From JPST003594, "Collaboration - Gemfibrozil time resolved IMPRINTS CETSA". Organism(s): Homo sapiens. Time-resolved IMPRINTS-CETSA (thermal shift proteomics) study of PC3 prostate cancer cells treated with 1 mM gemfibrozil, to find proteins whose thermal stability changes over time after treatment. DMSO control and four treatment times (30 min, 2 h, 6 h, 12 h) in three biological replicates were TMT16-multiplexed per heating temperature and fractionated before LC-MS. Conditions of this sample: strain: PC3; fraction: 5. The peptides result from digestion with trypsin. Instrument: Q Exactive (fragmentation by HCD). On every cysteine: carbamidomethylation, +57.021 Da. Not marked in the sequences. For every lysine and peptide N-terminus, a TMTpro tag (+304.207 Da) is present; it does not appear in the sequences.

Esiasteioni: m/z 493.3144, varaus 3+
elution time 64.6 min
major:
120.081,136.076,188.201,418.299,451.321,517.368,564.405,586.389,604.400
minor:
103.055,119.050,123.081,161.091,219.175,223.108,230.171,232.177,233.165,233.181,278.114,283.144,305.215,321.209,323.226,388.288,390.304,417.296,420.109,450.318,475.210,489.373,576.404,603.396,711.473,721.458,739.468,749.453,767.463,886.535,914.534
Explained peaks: 451.321 is y1 +K; 564.405 is y2 +I; 711.473 is y3 +F; 418.299 is b1 +L; 517.368 is b2 +V; 604.400 is b3 +S; 767.463 is b4 +Y; 914.534 is b5 +F; 586.389 is b3-H2O; 749.453 is b4-H2O; 390.304 is a1; 489.373 is a2; 576.404 is a3; 886.535 is a5; 739.468 is precursor^2+; 120.081 is Imm-F; 136.076 is Imm-Y; 305.215 is cleaved tag
Match: LVSYFIK - 99%
Monoisotopic mass: 1476.9201 Da
Backbone bonds with an ion: 6 of 6
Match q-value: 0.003
Source protein: Uridine phosphorylase 1 (UPP1, Q16831)
Residues: 298-304
Species: Homo sapiens
Precursor neutral mass: 1476.921 Da
Order not fixed by the main ion series: none